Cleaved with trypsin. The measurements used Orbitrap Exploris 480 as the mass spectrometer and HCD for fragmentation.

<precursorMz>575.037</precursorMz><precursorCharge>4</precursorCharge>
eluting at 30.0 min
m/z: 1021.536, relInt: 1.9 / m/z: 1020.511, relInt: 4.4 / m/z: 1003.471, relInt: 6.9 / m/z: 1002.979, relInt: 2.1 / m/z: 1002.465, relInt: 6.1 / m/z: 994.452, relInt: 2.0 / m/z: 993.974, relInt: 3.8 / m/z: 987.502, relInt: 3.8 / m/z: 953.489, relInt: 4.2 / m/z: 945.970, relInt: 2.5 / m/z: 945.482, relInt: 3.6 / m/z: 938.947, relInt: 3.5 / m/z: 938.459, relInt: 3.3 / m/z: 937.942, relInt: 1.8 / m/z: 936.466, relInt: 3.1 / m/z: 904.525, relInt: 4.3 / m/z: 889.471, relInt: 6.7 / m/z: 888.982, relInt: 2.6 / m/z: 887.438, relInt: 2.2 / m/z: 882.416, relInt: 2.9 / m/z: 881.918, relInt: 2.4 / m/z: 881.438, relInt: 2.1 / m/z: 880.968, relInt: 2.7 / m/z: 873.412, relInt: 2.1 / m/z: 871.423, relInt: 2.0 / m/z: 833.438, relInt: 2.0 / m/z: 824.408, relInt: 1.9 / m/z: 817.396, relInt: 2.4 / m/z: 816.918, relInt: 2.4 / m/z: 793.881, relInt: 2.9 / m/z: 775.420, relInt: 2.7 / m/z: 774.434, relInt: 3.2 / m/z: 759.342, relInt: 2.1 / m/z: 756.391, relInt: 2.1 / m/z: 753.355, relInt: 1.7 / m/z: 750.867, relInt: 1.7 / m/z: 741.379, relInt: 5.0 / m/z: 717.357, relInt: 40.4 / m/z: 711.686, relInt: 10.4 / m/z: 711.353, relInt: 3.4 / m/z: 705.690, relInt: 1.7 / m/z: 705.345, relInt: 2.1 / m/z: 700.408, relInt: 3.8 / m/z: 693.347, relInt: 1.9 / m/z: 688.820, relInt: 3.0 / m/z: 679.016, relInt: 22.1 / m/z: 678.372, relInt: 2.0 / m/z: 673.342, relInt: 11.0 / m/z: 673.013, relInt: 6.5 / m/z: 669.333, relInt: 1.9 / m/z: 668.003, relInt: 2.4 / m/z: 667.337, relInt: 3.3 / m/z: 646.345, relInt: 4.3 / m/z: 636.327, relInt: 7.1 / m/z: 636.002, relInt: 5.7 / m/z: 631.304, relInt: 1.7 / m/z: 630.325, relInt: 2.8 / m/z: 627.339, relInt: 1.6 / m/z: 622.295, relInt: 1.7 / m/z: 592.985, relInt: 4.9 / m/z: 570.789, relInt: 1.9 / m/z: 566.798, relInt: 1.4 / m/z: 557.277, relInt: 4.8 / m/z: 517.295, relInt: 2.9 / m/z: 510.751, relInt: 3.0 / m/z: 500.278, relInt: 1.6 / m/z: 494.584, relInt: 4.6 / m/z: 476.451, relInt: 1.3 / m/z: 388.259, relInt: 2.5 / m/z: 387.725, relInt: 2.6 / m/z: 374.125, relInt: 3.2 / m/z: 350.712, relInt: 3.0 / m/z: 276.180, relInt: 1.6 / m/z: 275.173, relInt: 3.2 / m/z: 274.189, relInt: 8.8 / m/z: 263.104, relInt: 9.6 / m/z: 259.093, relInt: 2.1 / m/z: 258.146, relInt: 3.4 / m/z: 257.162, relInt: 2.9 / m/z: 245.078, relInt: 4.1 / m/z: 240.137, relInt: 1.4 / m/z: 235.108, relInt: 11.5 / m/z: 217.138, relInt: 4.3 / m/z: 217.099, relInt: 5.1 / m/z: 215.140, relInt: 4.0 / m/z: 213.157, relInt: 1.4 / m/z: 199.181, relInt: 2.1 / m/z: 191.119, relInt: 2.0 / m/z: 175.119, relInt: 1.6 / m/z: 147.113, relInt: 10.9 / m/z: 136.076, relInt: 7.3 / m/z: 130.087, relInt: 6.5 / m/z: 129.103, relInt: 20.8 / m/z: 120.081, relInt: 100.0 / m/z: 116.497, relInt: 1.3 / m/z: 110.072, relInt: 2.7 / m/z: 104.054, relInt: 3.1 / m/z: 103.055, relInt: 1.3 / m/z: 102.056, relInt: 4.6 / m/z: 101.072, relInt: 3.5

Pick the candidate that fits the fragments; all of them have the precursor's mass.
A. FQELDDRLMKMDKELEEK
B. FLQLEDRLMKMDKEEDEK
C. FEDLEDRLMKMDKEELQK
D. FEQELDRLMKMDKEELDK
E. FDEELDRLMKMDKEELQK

E. How many b and y ions does each candidate match? 3 for A, 3 for B, 13 for C, 3 for D and 17 for E.

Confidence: almost certain, 99%
Peak assignments:
| m/z | ion |
|---|---|
| 147.113 | y1 |
| 275.173 | y2 |
| 388.259 | y3 |
| 517.295 | y4 |
| 646.345 | y5 |
| 774.434 | y6 |
| 387.725 | y6++ |
| 889.471 | y7 |
| 1020.511 | y8 |
| 510.751 | y8++ |
| 888.982 | y14++ |
| 592.985 | y14+++ |
| 953.489 | y15++ |
| 636.002 | y15+++ |
| 679.016 | y16+++ |
| 717.357 | y17+++ |
| 263.104 | b2 |
| 129.103 | y1-H2O |
| 130.087 | y1-NH3 |
| 257.162 | y2-H2O |
| 258.146 | y2-NH3 |
| 500.278 | y4-NH3 |
| 1003.471 | y8-NH3 |
| 753.355 | b12-H2O++ |
| 817.396 | b13-H2O++ |
| 881.918 | b14-H2O++ |
| 882.416 | b14-NH3++ |
| 1002.979 | b16-H2O++ |
| 235.108 | a2 |
| 570.789 | prec-NH3++++ |
| 245.078 | int DE |
| 259.093 | int EE |
| 374.125 | int DEE |
| 101.072 | imm. Q |
| 102.056 | imm. E |
| 104.054 | imm. M |
| 120.081 | imm. F |